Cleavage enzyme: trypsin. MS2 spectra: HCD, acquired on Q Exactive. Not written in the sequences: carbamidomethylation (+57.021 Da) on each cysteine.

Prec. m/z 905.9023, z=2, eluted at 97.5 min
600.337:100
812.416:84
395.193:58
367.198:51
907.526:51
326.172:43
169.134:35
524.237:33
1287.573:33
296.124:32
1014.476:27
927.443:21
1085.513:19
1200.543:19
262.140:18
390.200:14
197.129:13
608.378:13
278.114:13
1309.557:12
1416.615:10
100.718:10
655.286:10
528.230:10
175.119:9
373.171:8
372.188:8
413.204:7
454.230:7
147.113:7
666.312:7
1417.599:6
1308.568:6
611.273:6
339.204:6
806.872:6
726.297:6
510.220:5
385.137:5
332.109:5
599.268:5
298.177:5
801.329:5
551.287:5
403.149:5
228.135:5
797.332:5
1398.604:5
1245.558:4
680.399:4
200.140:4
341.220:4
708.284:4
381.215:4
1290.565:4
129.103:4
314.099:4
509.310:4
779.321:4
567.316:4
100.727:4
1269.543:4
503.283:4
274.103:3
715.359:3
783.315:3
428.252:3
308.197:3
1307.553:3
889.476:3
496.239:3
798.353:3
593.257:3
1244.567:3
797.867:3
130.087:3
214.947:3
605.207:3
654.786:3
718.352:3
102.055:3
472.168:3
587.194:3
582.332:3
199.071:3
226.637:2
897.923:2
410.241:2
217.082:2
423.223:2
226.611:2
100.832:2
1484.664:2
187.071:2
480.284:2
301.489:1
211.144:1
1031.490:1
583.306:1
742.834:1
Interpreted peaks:
147.11  y1
262.14  y2
390.20  y3
503.28  y4
600.34  y5
715.36  y6
812.42  y7
927.44  y8
1014.48  y9
1085.51  y10
1200.54  y11
1287.57  y12
1416.62  y13
806.87  y15²⁺
199.07  b2
296.12  b3
395.19  b4
524.24  b5
611.27  b6
726.30  b7
797.33  b8
129.10  y1-H2O
130.09  y1-NH3
372.19  y3-H2O
373.17  y3-NH3
583.31  y5-NH3
1398.60  y13-H2O
797.87  y15-H2O²⁺
798.35  y15-NH3²⁺
278.11  b3-H2O
593.26  b6-H2O
708.28  b7-H2O
779.32  b8-H2O
367.20  a4
496.24  a5
169.13  int PV-CO
187.07  int DA
197.13  int PV
211.14  int PL
217.08  int ES
274.10  int SDA
314.10  int ESD-H2O
326.17  int PVE
332.11  int ESD
339.20  int PLQ
403.15  int ESDA
413.20  int SPVE
423.22  int PDPL
454.23  int DPLQ
528.23  int PVESD
551.29  int PDPLQ
599.27  int PVESDA
666.31  int PDPLQD
102.06  imm(E)
Possible identities:
* (-17.03)-QSPVESDASDPDPLQDK (confidence 99%)
PTMs: cyclisation to pyroglutamate on the N-terminus
Formula: C75H115N19O33
Monoisotopic mass: 1809.7905 Da
Precursor mass error: -0.2 ppm
Cleavages seen: 15 of 16
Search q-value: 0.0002
Protein match: Protein FAM210A (FAM210A, Q5ZML6)
Organism: Gallus gallus